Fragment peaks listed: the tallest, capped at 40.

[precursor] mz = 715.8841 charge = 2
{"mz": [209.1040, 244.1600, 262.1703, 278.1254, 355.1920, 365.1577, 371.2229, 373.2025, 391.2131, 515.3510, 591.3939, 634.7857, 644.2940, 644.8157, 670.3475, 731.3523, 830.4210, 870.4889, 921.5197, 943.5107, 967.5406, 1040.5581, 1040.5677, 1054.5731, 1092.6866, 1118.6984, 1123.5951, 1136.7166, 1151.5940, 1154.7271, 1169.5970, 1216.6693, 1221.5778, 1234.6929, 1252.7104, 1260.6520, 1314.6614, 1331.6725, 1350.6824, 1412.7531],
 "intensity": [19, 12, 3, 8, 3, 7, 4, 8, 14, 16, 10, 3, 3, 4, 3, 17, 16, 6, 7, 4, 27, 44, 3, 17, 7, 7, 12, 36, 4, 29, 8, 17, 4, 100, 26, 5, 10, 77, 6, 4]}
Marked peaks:
371.2229	y3
731.3523	y7
830.4210	y8
943.5107	y9
1040.5581	y10
1169.5970	y11
262.1703	b2
391.2131	b3
1151.5940	y11-H2O
244.1600	b2-H2O
373.2025	b3-H2O
Putative peptide: EK(+4)EPIVGSTDYGK(+4)
Match confidence: near certain, 99%
Modified residues: a SILAC label on K2 and a SILAC label on K13
Chemical formula: C62H91[2H]8N15O23
Calculated monoisotopic mass: 1429.7540 Da
Error: -0.3 ppm
Backbone bonds with an ion: 6 of 12
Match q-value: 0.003
Measured neutral mass: 1429.754 Da

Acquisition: The biological source of the sample is Homo sapiens. Protein cleavage by trypsin. Instrument: Q Exactive HF-X. Peaks come from MaxQuant's processed lists, in which most multiply charged fragments are given as 1+.